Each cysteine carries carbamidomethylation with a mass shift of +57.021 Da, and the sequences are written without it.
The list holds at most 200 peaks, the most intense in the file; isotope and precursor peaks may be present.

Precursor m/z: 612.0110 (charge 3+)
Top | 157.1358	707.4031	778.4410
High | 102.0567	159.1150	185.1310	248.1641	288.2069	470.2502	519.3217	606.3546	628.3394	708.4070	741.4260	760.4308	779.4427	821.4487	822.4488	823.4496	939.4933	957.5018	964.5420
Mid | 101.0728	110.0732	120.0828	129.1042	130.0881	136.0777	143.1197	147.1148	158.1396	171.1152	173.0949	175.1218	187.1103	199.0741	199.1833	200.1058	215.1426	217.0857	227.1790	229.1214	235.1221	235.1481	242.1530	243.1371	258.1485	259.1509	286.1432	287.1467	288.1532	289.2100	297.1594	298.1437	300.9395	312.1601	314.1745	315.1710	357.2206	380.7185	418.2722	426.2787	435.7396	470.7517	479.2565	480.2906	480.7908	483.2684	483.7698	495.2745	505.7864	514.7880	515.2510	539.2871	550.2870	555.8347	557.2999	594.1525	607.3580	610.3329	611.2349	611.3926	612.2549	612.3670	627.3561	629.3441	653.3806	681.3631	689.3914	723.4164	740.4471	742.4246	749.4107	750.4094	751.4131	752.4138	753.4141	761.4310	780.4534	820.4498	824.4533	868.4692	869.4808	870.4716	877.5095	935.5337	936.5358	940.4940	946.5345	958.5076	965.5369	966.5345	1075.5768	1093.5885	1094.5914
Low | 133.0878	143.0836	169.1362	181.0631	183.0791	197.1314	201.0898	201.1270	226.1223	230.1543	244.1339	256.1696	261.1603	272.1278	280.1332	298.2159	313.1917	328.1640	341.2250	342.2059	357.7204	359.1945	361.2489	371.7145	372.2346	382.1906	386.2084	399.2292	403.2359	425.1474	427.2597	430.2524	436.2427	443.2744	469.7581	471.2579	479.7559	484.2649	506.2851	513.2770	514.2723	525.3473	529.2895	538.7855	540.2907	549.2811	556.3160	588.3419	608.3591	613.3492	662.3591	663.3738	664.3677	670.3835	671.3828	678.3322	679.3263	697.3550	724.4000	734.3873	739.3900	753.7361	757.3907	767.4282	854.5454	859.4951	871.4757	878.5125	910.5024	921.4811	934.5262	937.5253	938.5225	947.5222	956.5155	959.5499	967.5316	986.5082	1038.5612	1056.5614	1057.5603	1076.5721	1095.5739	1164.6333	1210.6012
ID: AN(+0.98)KAELIESVATSTGLTK, 85% or another sequence or form, 15%
Calculated mass: 1832.9731 Da; Matched intensity: 54%; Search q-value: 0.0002
Assigned peaks: 102.0567 is imm(E), 129.1042 is y1-H2O, 130.0881 is y1-NH3, 143.1197 is internal-VA-CO, 147.1148 is y1, 159.1150 is internal-SV-CO, 171.1152 is internal-VA, 173.0949 is internal-AT, 183.0791 is internal-AE-H2O, 187.1103 is internal-SV, 197.1314 is internal-LT-H2O, 199.0741 is internal-ES-H2O, 199.1833 is internal-LI-CO, 201.0898 is internal-AE, 201.1270 is y4-NH3(2+), 215.1426 is internal-LT, 217.0857 is internal-ES, 227.1790 is internal-LI, 230.1543 is y2-H2O, 243.1371 is internal-EL, 244.1339 is internal-N(+0.98)K, 248.1641 is y2, 258.1485 is internal-SVA, 297.1594 is b3-H2O, 298.1437 is b3-NH3, 314.1745 is internal-AEL, 315.1710 is b3, 361.2489 is y3, 380.7185 is y8-H2O(2+), 386.2084 is b4, 418.2722 is y4, 427.2597 is internal-AELI, 430.2524 is y9-H2O(2+), 435.7396 is b8(2+), 436.2427 is b8(2+) M+1, 470.2502 is b9-H2O(2+), 470.7517 is b9-H2O(2+) M+1, 471.2579 is b9-H2O(2+) M+2, 479.2565 is b9(2+), 479.7559 is b9(2+) M+1, 515.2510 is b5, 519.3217 is y5, 538.7855 is y11-NH3(2+), 588.3419 is y6-H2O, 606.3546 is y6, 607.3580 is y6 M+1, 608.3591 is y6 M+2, 610.3329 is b6-H2O, 628.3394 is b6, 629.3441 is b6 M+1, 689.3914 is y7-H2O, 707.4031 is y7, 708.4070 is y7 M+1, 723.4164 is b7-H2O, 724.4000 is b7-NH3, 741.4260 is b7, 742.4246 is b7 M+1, 751.4131 is y15-H2O(2+), 760.4308 is y8-H2O, 761.4310 is y8-H2O M+1, 778.4410 is y8, 779.4427 is y8 M+1, 859.4951 is y9-H2O, 870.4716 is b8, 871.4757 is b8 M+1, 877.5095 is y9, 878.5125 is y9 M+1, 939.4933 is b9-H2O, 940.4940 is b9-H2O M+1, 946.5345 is y10-H2O, 947.5222 is y10-NH3, 957.5018 is b9, 958.5076 is b9 M+1, 964.5420 is y10, 965.5369 is y10 M+1, 966.5345 is y10 M+2, 967.5316 is y10 M+3, 1038.5612 is b10-H2O, 1075.5768 is y11-H2O, 1076.5721 is y11-H2O M+1, 1093.5885 is y11, 1094.5914 is y11 M+1

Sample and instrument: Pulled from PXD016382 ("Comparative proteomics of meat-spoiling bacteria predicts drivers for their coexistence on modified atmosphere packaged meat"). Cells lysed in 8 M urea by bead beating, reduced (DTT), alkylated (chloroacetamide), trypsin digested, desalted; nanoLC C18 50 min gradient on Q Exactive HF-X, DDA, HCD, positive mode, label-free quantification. Cleavage enzyme: trypsin. Fragment spectra were generated by HCD and measured on Q Exactive HF-X.